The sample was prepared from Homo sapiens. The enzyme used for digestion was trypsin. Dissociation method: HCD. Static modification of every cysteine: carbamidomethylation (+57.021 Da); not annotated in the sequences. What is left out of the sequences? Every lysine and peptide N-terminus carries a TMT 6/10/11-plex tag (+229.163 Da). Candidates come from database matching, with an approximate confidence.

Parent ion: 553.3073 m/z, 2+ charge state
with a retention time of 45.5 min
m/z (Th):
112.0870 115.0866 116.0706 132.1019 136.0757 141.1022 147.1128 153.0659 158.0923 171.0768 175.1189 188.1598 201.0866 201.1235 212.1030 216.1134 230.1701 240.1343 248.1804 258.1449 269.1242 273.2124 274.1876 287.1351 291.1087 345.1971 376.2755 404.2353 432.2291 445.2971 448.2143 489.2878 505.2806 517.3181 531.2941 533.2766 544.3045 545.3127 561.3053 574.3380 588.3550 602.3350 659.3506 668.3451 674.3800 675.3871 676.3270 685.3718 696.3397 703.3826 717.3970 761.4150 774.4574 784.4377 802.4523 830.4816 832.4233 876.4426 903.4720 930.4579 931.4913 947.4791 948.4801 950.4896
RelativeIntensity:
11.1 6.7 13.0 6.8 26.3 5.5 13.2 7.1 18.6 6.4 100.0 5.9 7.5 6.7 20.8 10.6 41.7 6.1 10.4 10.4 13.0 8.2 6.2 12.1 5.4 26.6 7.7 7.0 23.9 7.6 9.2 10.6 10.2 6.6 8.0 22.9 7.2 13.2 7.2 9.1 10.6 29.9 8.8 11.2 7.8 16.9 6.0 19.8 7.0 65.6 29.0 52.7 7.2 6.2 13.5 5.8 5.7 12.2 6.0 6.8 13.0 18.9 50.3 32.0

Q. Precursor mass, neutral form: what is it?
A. 1104.600 Da, found by subtracting 1.00728 from the m/z and multiplying the difference by 2.

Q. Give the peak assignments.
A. y1 175.1189, y6 674.3800, y7 761.4150, b1 345.1971, b2 432.2291, b3 545.3127, b4 602.3350, b5 703.3826, b6 802.4523, b7 931.4913, y1-NH3 158.0923, y2-NH3 287.1351, b5-H2O 685.3718, b6-H2O 784.4377, a2 404.2353, a3 517.3181, a4 574.3380, a5 675.3871, a6 774.4574, parent-H2O++ 544.3045, internal SL 201.1235, internal SLG-H2O 240.1343, internal SLG 258.1449, imm R-NH3 112.0870, cleaved tag 230.1701

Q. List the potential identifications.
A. DSLGTVER (confident, 99%)